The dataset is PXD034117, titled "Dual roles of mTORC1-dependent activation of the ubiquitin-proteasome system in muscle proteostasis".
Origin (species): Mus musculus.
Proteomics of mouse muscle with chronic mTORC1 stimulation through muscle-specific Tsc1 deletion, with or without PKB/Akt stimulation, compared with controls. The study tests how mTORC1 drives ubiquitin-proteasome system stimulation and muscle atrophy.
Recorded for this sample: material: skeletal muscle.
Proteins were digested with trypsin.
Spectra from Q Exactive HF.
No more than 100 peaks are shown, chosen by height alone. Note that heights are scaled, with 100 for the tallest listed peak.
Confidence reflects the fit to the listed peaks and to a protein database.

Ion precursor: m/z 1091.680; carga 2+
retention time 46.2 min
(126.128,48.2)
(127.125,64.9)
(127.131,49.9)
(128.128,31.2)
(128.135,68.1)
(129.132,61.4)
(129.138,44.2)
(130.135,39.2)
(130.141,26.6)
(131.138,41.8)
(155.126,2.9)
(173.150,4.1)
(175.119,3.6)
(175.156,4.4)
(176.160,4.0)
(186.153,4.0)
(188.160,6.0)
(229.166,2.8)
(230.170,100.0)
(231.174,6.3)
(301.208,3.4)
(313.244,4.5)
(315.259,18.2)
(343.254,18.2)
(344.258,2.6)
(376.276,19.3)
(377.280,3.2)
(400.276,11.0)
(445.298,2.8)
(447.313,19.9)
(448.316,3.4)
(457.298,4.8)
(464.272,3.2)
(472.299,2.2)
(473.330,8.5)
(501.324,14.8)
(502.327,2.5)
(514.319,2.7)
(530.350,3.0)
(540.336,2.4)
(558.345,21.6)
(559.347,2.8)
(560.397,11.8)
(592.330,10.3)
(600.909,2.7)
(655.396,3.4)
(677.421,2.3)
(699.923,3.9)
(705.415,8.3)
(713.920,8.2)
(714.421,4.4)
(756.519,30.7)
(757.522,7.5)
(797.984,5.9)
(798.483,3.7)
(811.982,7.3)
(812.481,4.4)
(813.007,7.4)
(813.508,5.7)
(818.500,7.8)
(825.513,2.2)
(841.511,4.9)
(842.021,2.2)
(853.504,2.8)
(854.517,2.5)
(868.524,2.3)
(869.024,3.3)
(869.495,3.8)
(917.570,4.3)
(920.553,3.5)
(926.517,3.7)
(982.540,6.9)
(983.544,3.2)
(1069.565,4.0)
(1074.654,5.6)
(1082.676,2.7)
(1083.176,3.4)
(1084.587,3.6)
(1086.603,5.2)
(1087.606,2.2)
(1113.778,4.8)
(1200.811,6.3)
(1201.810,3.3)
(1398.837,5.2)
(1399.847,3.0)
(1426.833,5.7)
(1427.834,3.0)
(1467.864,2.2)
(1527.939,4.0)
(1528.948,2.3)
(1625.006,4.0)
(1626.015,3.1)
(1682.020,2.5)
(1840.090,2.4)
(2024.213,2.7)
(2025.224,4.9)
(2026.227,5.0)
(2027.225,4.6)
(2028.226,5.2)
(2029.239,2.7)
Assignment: (tmt)-IGTGPPTESK(tmt)PVIAK(tmt), 0.99
Molecular formula: C91[13C]12H175N20[15N]3O27 | Backbone bonds with an ion: 12 of 14 | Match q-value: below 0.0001 | From protein: Titin (Ttn, A2ASS6) | Taxon: Mus musculus | Measured neutral mass: 2181.345 Da | Order not shown by the fragments: P6-T7, P11-V12
Assigned peaks: 126.128 = tag reporter; 127.125 = tag reporter; 127.131 = tag reporter; 128.128 = tag reporter; 128.135 = tag reporter; 129.132 = tag reporter; 129.138 = tag reporter; 130.135 = tag reporter; 130.141 = tag reporter; 131.138 = tag reporter; 230.170 = cleaved tag; 231.174 = cleaved tag M+1; 315.259 = a1; 343.254 = b1; 344.258 = b1 M+1; 376.276 = y1; 377.280 = y1 M+1; 400.276 = b2; 445.298 = SK(tmt) internal; 447.313 = y2; 448.316 = y2 M+1; 473.330 = a3; 501.324 = b3; 502.327 = b3 M+1; 530.350 = a4; 540.336 = b4-H2O; 558.345 = b4; 559.347 = b4 M+1; 560.397 = y3; 600.909 = y7(2+); 655.396 = b5; 713.920 = b10(2+); 714.421 = b10(2+) M+1; 756.519 = y5; 757.522 = y5 M+1; 811.982 = b12(2+); 812.481 = b12(2+) M+1; 813.007 = y11(2+); 813.508 = y11(2+) M+1; 841.511 = y12(2+); 853.504 = b7; 868.524 = b13(2+); 869.024 = b13(2+) M+1; 869.495 = PPTESK(tmt) internal; 920.553 = y14(2+); 982.540 = b8; 983.544 = b8 M+1; 1069.565 = b9; 1082.676 = parent-H2O(2+); 1083.176 = parent-H2O(2+) M+1; 1113.778 = y6; 1200.811 = y7; 1201.810 = y7 M+1; 1398.837 = a10; 1399.847 = a10 M+1; 1426.833 = b10; 1427.834 = b10 M+1; 1527.939 = y10; 1528.948 = y10 M+1; 1625.006 = y11; 1626.015 = y11 M+1; 1682.020 = y12; 1840.090 = y14